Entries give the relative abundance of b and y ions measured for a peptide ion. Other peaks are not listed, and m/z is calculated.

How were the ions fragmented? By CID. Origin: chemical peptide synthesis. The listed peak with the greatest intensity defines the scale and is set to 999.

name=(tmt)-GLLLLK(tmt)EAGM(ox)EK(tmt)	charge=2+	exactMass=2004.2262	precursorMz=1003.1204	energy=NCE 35
#mz | Height | assignment
287.192 | 40 | b1
376.276 | 539 | y1
400.276 | 230 | b2
505.318 | 200 | y2
513.360 | 440 | b3
613.418 | 50 | b7^2
626.444 | 639 | b4
633.860 | 30 | y7^2
648.936 | 60 | b8^2
652.354 | 90 | y3
677.447 | 90 | b9^2
690.402 | 100 | y8^2
709.375 | 300 | y4
739.528 | 500 | b5
746.944 | 120 | y9^2
750.965 | 30 | b10^2
780.412 | 529 | y5
803.486 | 120 | y10^2
815.486 | 200 | b11^2
860.028 | 60 | y11^2
909.455 | 390 | y6
1096.786 | 699 | b6
1225.828 | 999 | b7
1266.713 | 460 | y7
1296.865 | 659 | b8
1353.887 | 260 | b9
1379.797 | 390 | y8
1492.881 | 250 | y9
1500.922 | 130 | b10
1605.965 | 100 | y10
1629.965 | 430 | b11
1719.049 | 30 | y11

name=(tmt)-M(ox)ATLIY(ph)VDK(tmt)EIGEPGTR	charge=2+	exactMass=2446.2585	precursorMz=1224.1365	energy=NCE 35
#mz | Height | assignment
377.206 | 80 | b1
430.241 | 969 | y4
448.243 | 40 | b2
549.290 | 100 | b3
559.283 | 60 | y5
608.348 | 10 | y9^2
616.305 | 450 | y6
662.374 | 150 | b4
715.396 | 20 | y11^2
729.389 | 460 | y7
775.459 | 380 | b5
795.424 | 60 | b9^2
858.432 | 190 | y8
859.946 | 160 | b10^2
893.453 | 30 | y13^2
916.488 | 50 | b11^2
944.998 | 10 | b12^2
949.995 | 160 | y14^2
1000.519 | 170 | y15^2
1009.520 | 60 | b13^2
1018.488 | 220 | b6
1036.037 | 150 | y16^2
1058.046 | 30 | b14^2
1117.557 | 310 | b7
1137.081 | 200 | b16^2
1215.689 | 999 | y9
1232.583 | 390 | b8
1330.716 | 290 | y10
1429.785 | 210 | y11
1589.841 | 60 | b9
1672.814 | 130 | y12
1718.884 | 240 | b10
1785.899 | 120 | y13
1831.968 | 150 | b11
1888.990 | 60 | b12
1898.983 | 70 | y14
2000.030 | 70 | y15

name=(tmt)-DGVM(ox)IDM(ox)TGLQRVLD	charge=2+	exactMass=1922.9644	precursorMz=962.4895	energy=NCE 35
#mz | Height | assignment
345.197 | 599 | b1
501.287 | 200 | b3
502.298 | 67 | y4
648.322 | 67 | b4
761.406 | 133 | b5
790.395 | 200 | y14^2
800.462 | 133 | y7
839.429 | 400 | b13^2
876.433 | 999 | b6
895.971 | 666 | b14^2
901.510 | 67 | y8
1048.546 | 932 | y9
1163.573 | 67 | y10
1579.782 | 266 | y14

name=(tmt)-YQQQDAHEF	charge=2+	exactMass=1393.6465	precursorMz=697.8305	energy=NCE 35
#mz | Height | assignment
295.129 | 10 | y2
393.234 | 30 | b1
432.188 | 110 | y3
501.717 | 10 | y8^2
503.225 | 160 | y4
521.292 | 50 | b2
550.770 | 669 | b7^2
615.291 | 999 | b8^2
618.252 | 40 | y5
649.351 | 70 | b3
777.409 | 50 | b4
892.436 | 529 | b5
963.473 | 579 | b6
1100.532 | 60 | b7